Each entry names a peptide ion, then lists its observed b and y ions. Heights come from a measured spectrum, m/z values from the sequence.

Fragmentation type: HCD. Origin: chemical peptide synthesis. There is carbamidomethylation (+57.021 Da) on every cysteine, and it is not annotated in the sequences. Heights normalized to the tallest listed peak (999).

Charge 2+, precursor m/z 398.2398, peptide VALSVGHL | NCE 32
132.102 60 y1
171.113 779 b2
269.161 909 y2
326.182 949 y3
425.251 450 y4
512.283 999 y5
625.367 589 y6
696.404 450 y7

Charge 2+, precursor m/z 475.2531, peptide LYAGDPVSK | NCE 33
147.113 60 y1
234.145 330 y2
277.155 210 b2
333.213 40 y3
348.192 10 b3
418.711 10 y8 2+
430.266 999 y4
545.293 50 y5
602.314 250 y6
673.352 999 y7
836.415 240 y8

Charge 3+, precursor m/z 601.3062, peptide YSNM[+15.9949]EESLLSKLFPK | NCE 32
147.113 210 y1
244.166 999 y2
251.103 260 b2
360.226 80 y6 2+
365.146 60 b3
391.234 280 y3
416.768 130 y7 2+
473.310 50 y8 2+
504.318 150 y4
512.181 60 b4
516.826 80 y9 2+
581.348 160 y10 2+
632.413 140 y5
641.224 50 b5
645.869 200 y11 2+
719.445 599 y6
770.266 50 b6
776.408 350 y13 2+
819.924 669 y14 2+
832.529 480 y7
857.298 70 b7
945.613 110 y8
970.382 20 b8
1032.645 230 y9
1161.688 110 y10
1290.730 110 y11

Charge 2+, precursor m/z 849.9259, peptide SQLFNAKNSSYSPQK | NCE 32
147.113 140 y1
216.098 999 b2
275.171 70 y2
329.182 619 b3
372.224 839 y3
459.256 250 y4
476.250 80 b4
590.293 30 b5
612.304 20 y11 2+
622.320 90 y5
661.330 130 b6
685.839 210 y12 2+
709.352 110 y6
742.381 260 y13 2+
796.384 160 y7
806.410 30 y14 2+
903.468 80 b8
910.427 360 y8
990.500 30 b9
1038.521 350 y9
1077.532 40 b10
1109.559 340 y10
1223.601 430 y11
1240.596 40 b11
1327.628 120 b12
1370.670 240 y12
1483.754 70 y13

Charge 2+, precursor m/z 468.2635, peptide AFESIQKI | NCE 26
132.102 110 y1
219.113 509 b2
260.197 230 y2
348.155 70 b3
388.255 180 y3
402.716 30 b7 2+
432.745 140 y7 2+
435.187 40 b4
501.340 60 y4
588.372 450 y5
676.330 30 b6
717.414 999 y6
804.425 30 b7
864.483 110 y7

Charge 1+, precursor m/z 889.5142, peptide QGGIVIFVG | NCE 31
186.087 166 b2
243.109 437 b3
322.176 83 y3
356.193 999 b4
455.261 812 b5
568.345 250 b6
715.414 135 b7

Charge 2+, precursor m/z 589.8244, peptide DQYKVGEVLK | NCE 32
147.113 519 y1
244.093 999 b2
260.197 340 y2
359.265 130 y3
386.750 60 y7 2+
407.156 160 b3
410.695 30 b7 2+
468.282 180 y8 2+
488.308 40 y4
532.311 110 y9 2+
535.251 40 b4
545.329 470 y5
634.320 180 b5
644.398 689 y6
691.341 30 b6
772.493 559 y7
820.384 190 b7
919.452 200 b8
935.556 619 y8
1032.536 60 b9

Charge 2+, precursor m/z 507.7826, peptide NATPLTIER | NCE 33
175.119 60 y1
186.087 170 b2
287.135 90 b3
304.162 20 y2
364.719 150 y6 2+
415.243 30 y7 2+
417.246 30 y3
518.293 170 y4
631.377 120 y5
711.404 30 b7
728.430 999 y6
829.478 170 y7
900.515 10 y8

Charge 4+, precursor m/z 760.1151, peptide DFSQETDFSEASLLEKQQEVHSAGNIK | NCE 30
147.113 153 y1
260.197 35 y2
263.103 999 b2
350.135 270 b3
363.698 106 y7 2+
413.233 94 y8 2+
431.261 129 y4
477.754 24 y9 2+
478.193 71 b4
502.298 141 y5
589.330 388 y6
594.323 24 y16 3+
605.812 59 y11 2+
607.236 153 b5
618.002 71 y17 3+
661.016 35 y18 3+
669.860 247 y12 2+
690.027 188 y19 3+
708.284 35 b6
726.389 435 y7
734.381 294 y13 2+
739.050 247 y20 3+
777.392 188 y21 3+
790.923 411 y14 2+
811.075 517 y22 3+
825.458 141 y8
847.465 200 y15 2+
854.089 317 y23 3+
890.981 400 y16 2+
925.786 141 y25 3+
926.500 611 y17 2+
954.500 129 y9
991.021 341 y18 2+
1034.537 646 y19 2+
1082.559 94 y10
1108.071 259 y20 2+
1165.585 165 y21 2+
1210.617 118 y11
1216.109 212 y22 2+
1280.630 176 y23 2+
1338.712 71 y12

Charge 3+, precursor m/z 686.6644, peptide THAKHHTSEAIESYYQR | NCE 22
239.114 380 b2
310.151 120 b3
356.686 200 b6 2+
407.209 410 b7 2+
450.725 130 b8 2+
466.241 150 y3
515.247 280 b9 2+
550.765 599 b10 2+
607.307 999 b11 2+
671.829 659 b12 2+
715.345 160 b13 2+
716.336 569 y5
742.344 160 y12 2+
810.874 170 y13 2+
845.379 609 y6
910.440 579 y15 2+
958.463 320 y7
1029.486 260 b9
1245.575 190 y10